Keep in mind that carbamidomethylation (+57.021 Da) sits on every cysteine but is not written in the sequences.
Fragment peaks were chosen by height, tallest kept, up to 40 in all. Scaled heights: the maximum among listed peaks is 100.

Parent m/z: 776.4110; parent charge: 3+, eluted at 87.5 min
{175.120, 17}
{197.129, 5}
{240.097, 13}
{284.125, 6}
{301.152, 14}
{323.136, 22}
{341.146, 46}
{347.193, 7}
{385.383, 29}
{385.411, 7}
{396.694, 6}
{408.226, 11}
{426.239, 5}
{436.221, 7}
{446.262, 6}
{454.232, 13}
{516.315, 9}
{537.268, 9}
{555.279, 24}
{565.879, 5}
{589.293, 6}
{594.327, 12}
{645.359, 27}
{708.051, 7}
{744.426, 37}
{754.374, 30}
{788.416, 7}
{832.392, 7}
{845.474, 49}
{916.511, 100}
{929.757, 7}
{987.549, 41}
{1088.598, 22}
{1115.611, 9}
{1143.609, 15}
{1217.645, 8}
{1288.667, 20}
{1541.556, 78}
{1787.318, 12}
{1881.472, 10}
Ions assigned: y1 at 175.12 | y4 at 516.32 | y5 at 645.36 | y6 at 744.43 | y7 at 845.47 | y8 at 916.51 | y9 at 987.55 | y10 at 1088.60 | y11 at 1217.65 | y12 at 1288.67 | b2 at 240.10 | b3 at 341.15 | b4 at 454.23 | b5 at 555.28 | b7 at 754.37 | b3-H2O at 323.14 | b4-H2O at 436.22 | b5-H2O at 537.27 | a4 at 426.24 | int TQA at 301.15
Shortlist:
* (pyro)-QQTLTQAVSVAETAATVEEIVR (confident, 99%)
Mods: cyclisation to pyroglutamate on the N-terminus | Molecular formula: C99H167N27O37 | Monoisotopic mass: 2326.2016 Da | Mass error: +4.1 ppm | Matched intensity: 67% | From protein: Cache domain protein (TPHV1_210084, A0A0B7GYV9) | Position in protein: 433-454 | Precursor neutral mass: 2326.211 Da

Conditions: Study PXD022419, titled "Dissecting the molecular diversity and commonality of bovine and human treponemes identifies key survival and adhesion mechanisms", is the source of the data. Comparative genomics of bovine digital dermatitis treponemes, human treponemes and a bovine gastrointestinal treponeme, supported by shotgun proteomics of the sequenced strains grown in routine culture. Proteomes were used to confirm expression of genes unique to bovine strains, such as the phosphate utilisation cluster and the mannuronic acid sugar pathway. The sample: organism: Treponema phagedenis; material: cell pellet. Protease for the digest: trypsin. Spectra from Q Exactive.